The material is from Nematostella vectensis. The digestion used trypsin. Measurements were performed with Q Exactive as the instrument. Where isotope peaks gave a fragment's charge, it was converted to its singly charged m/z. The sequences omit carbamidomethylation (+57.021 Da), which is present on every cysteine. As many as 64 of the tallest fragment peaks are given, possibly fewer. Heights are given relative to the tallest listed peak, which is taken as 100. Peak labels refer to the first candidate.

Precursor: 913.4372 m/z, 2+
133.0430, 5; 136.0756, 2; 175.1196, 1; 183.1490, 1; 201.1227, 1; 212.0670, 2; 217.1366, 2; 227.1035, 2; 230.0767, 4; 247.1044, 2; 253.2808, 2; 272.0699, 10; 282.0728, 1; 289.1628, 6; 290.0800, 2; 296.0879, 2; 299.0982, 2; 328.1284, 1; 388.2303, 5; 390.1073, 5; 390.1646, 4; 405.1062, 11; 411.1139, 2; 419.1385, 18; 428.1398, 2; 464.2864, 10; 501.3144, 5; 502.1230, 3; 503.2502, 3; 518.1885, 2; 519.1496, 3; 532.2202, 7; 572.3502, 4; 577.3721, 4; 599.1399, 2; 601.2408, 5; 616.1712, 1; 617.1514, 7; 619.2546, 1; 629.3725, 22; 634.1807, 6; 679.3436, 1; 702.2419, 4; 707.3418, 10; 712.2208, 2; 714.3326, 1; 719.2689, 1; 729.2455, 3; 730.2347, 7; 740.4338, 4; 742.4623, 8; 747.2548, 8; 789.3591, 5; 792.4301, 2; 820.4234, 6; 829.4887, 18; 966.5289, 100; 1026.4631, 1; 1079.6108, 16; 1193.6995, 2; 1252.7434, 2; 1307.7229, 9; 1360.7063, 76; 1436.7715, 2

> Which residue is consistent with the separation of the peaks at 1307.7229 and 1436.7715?
The gap is 129.0486, which matches glutamate (E), residue mass 129.0426.

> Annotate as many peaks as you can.
464.29 [y4], 577.37 [y5], 740.43 [y6], 966.53 [y8], 1079.61 [y9], 1307.72 [y11], 1436.77 [y12], 230.08 [b2], 390.11 [b3], 519.15 [b4], 634.18 [b5], 747.25 [b6], 212.07 [b2-H2O], 502.12 [b4-NH3], 616.17 [b5-H2O], 617.15 [b5-NH3], 729.25 [b6-H2O], 730.23 [b6-NH3], 719.27 [a6], 227.10 [int PE], 272.07 [int CE-H2O], 290.08 [int CE], 390.16 [int PEY], 405.11 [int CED], 503.25 [int IPEY], 518.19 [int CEDL], 707.34 [int PEYLGF], 133.04 [Imm-C(cam)], 136.08 [Imm-Y]

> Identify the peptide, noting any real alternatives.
{"DNCEDLIPEYLGFIK": 0.99}

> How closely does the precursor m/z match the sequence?
The error is -0.3 ppm, given a calculated m/z of 913.4375.